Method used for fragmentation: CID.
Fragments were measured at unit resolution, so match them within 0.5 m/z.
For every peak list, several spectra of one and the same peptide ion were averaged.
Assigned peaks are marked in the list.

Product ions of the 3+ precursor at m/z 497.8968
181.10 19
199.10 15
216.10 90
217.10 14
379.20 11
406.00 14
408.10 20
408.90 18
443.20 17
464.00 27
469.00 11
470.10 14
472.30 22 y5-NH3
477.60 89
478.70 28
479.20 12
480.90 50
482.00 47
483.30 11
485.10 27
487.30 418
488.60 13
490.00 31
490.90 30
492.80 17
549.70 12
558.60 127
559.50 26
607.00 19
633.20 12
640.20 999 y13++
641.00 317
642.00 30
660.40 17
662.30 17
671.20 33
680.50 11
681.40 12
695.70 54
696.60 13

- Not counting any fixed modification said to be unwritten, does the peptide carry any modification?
  No, there is none to report.

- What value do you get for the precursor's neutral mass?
  Multiplying (m/z − 1.00728) by 3 gives a neutral mass of 1490.669 Da.

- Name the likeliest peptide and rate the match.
  DPGAHSLGHMGADAR
Chance of being right: 95%

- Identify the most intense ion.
  m/z: 640.20 | Ion: y13++ | Description: the last 13 residues (GAHSLGHMGADAR), charge 2+